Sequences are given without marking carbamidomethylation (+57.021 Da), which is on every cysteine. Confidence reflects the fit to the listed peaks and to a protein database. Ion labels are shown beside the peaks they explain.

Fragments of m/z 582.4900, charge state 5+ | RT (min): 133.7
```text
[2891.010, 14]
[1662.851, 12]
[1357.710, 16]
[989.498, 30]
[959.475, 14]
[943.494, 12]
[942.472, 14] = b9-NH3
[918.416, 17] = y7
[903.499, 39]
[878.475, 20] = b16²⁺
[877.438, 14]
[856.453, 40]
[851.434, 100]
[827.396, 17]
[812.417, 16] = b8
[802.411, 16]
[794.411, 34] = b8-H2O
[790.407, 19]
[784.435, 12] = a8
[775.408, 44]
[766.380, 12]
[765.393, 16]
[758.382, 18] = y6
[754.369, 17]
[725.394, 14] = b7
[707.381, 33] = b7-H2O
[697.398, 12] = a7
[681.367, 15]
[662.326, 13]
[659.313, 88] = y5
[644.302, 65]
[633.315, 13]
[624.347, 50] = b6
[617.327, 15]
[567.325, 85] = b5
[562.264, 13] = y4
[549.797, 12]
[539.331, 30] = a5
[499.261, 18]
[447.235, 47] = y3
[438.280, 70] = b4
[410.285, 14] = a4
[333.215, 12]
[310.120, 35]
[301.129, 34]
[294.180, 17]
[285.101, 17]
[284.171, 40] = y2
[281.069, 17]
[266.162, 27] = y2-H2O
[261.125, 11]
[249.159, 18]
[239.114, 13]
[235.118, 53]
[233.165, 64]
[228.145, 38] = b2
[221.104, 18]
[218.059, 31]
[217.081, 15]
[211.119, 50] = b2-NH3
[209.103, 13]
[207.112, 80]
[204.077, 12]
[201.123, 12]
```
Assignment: ARPLEGTSFIVDQANRPHCVPDYHK isolated at M+1
ID confidence: weak, 40%
Could also be: ARPLEGTSFIVDQAN(deam)RPHCVPDYHK, very weak, 35%; ARPLEGTSFIVDQ(deam)ANRPHCVPDYHK, very weak, 15%
Protein's organism: Homo sapiens; Neutral mass: 2907.414 Da (M+1 peak)

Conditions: Sample: Homo sapiens. Experimental condition: material: eutopic endometrial stromal cells; clinical group: control (no endometriosis); method: SILAC spike-in standard, Q Exactive LC-MS/MS. MS2 fragmentation method: HCD.